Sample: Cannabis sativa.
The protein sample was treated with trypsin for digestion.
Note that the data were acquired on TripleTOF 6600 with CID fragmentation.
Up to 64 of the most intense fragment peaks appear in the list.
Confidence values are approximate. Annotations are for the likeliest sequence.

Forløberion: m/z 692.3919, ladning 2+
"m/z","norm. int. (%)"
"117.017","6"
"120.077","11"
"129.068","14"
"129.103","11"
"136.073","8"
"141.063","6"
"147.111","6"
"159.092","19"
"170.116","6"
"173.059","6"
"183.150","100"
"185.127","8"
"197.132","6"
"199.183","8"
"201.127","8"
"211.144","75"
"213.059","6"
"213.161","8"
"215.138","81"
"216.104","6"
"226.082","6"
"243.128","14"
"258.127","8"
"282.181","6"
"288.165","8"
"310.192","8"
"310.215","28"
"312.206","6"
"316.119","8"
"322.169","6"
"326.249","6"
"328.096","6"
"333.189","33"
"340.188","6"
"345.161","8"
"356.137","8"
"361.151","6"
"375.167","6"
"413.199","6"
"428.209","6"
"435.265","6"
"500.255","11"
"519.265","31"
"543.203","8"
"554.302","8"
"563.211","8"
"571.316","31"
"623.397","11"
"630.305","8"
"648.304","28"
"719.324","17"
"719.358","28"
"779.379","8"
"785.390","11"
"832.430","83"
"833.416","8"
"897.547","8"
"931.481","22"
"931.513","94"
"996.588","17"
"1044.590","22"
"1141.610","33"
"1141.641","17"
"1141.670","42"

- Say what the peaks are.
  [(931.513, "y7"), (832.430, "y6"), (215.138, "a2"), (211.144, "internal IP"), (333.189, "y2"), (519.265, "y3"), (571.316, "y9++"), (648.304, "y4"), (719.358, "y5"), (1044.590, "y8"), (159.092, "immonium W"), (1141.641, "y9"), (243.128, "b2"), (185.127, "internal LA"), (630.305, "y4-H2O"), (147.111, "y1"), (322.169, "b3-H2O"), (340.188, "b3"), (435.265, "b4-H2O")]

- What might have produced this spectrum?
  1. EIPIVLAEWWK [0.99]

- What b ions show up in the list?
  b2 and b3.

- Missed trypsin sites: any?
  No missed cleavages.

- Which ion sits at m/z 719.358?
  The ion y5 gives the peak at m/z 719.358; it corresponds to the last 5 residues (AEWWK), charge 1+.